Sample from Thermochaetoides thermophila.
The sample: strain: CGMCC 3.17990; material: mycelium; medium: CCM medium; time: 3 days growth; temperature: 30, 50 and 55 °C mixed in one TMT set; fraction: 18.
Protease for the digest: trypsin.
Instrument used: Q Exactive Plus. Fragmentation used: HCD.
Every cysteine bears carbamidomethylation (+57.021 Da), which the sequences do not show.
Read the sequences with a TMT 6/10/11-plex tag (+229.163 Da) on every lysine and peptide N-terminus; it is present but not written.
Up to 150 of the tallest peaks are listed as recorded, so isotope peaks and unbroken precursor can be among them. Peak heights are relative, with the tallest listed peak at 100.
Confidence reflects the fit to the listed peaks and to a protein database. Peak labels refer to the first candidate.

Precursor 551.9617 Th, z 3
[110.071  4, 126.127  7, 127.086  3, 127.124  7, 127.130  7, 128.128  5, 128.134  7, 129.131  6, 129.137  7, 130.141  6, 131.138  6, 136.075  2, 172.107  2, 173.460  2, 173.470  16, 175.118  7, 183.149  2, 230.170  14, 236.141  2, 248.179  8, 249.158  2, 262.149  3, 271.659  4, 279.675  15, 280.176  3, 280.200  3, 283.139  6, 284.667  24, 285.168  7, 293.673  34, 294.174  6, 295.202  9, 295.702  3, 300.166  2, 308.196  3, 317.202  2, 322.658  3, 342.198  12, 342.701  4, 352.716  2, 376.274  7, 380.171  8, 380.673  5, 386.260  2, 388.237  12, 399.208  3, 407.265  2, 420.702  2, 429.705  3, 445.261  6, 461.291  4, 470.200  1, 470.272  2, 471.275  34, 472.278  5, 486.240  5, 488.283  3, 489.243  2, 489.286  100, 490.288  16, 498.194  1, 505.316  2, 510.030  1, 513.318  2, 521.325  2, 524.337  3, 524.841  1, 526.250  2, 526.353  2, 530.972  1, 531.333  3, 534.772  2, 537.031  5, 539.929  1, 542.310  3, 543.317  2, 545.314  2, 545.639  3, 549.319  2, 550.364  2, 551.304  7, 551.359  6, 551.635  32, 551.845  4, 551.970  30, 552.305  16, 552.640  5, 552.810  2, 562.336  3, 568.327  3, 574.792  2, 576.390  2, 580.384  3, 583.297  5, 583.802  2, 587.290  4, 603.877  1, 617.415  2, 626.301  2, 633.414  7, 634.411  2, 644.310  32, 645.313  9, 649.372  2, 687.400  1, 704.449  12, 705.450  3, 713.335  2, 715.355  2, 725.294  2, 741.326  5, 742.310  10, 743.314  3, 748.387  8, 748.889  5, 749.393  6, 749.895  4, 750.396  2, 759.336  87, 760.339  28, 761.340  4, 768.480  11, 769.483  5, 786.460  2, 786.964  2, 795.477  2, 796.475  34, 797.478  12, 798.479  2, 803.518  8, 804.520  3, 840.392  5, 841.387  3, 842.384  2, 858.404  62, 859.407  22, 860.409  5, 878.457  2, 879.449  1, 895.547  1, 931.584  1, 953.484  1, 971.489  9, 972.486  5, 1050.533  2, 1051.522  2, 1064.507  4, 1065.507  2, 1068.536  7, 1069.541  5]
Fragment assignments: 175.118 -> y1 +R | 262.149 -> y2 +S | 399.208 -> y3 +H | 486.240 -> y4 +S | 587.290 -> y5 +T | 644.310 -> y6 +G | 322.658 -> y6^2+ | 759.336 -> y7 +N(+0.98) | 380.171 -> y7^2+ | 858.404 -> y8 +V | 429.705 -> y8^2+ | 971.489 -> y9 +I | 1068.536 -> y10 +P | 534.772 -> y10^2+ | 583.297 -> y11^2+ +P | 317.202 -> b1 +S | 388.237 -> b2 +A | 489.286 -> b3 +T | 796.475 -> b6 +PPI | 895.547 -> b7 +V | 626.301 -> y6-18 | 741.326 -> y7-18 | 742.310 -> y7-17 | 840.392 -> y8-18 | 420.702 -> y8-18^2+ | 953.484 -> y9-18 | 1050.533 -> y10-18 | 1051.522 -> y10-17 | 574.792 -> y11-17^2+ | 471.275 -> b3-18 | 568.327 -> b4-18 | 461.291 -> a3 | 768.480 -> a6 | 308.196 -> int PPI | 407.265 -> int PPIV | 110.071 -> imm. H | 230.170 -> whole tag | 126.127 -> tag reporter | 127.124 -> tag reporter | 127.130 -> tag reporter | 128.128 -> tag reporter | 128.134 -> tag reporter | 129.131 -> tag reporter | 129.137 -> tag reporter | 130.141 -> tag reporter | 131.138 -> tag reporter | 380.673 -> y7^2+ isotope | 472.278 -> b3-18 isotope | 490.288 -> b3 isotope | 583.802 -> y11^2+ isotope | 645.313 -> y6 isotope | 743.314 -> y7-17 isotope | 760.339 -> y7 isotope | 761.340 -> y7 2nd isotope | 769.483 -> a6 isotope | 797.478 -> b6 isotope | 798.479 -> b6 2nd isotope | 859.407 -> y8 isotope | 860.409 -> y8 2nd isotope | 972.486 -> y9 isotope | 1069.541 -> y10 isotope
Best candidate: SATPPIVN(+0.98)GTSHSR, almost certain, 99%
Chemical formula: C67[13C]4H117N20[15N]O24 | Monoisotopic mass: 1652.8685 Da | Bond coverage: 13 of 13 | Precursor neutral mass: 1652.863 Da | Residues whose order the peaks leave open: none